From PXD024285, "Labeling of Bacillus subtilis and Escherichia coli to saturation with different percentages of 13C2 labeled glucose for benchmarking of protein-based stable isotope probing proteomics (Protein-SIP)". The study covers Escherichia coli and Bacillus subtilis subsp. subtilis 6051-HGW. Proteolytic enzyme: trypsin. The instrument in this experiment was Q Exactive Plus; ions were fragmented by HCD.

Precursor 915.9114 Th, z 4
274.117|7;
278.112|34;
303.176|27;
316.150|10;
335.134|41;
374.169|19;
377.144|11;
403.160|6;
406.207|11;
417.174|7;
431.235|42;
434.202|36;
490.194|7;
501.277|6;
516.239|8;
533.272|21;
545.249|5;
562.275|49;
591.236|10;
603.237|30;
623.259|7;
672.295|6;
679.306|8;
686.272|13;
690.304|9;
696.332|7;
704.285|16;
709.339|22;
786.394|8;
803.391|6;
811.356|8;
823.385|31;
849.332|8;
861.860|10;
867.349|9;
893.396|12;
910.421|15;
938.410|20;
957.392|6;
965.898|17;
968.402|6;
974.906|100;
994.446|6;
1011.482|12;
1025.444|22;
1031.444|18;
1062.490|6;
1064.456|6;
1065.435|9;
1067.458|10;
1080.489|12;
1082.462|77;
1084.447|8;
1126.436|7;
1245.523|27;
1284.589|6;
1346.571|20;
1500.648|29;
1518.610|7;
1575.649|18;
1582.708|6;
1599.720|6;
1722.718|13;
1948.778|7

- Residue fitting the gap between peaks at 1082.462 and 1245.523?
  The gap amounts to 163.061; the matching residue is tyrosine (Y) at residue mass 163.063.

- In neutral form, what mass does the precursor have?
  Neutral mass = 4 × (m/z − 1.00728) = 3659.616 Da.

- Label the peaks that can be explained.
  y17^2+ (974.91); y9 (1082.46); y4 (562.28); y3 (431.24); b3 (335.13); b4 (434.20); b2 (278.11); y6 (823.39); int. PEFGGD (603.24); b13 (1500.65); y2 (303.18); y10 (1245.52); y8 (1025.44); y5 (709.34); b5 (533.27); y11 (1346.57); y7 (938.41); int. PEF (374.17); y14 (1575.65); y18^2+ (1031.44); y17-H2O^2+ (965.90); b8 (910.42); y15 (1722.72); b10-H2O (1080.49); b8-NH3 (893.40); b9 (1011.48); int. DNF (377.14); a4 (406.21); y15^2+ (861.86); int. DVT (316.15); y9-NH3 (1065.44); b7 (811.36); b6-NH3 (679.31); b5-NH3 (516.24); b6 (696.33); b4-NH3 (417.17); y17 (1948.78); y10^2+ (623.26); int. SW (274.12); y13 (1518.61); int. SWTD (490.19); int. WTD (403.16); b9-NH3 (994.45); b14-NH3 (1582.71); b14 (1599.72); b11 (1284.59); y9-H2O (1064.46); y4-NH3 (545.25)

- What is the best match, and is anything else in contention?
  {"NYGVVYDVTSWTDVLPEFGGDTYGSDNFMQQR": 0.99}

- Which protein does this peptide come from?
  Outer membrane porin C (ompC, Q8XE41, Escherichia coli), residues 114 to 145.

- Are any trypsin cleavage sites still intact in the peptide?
  There are none.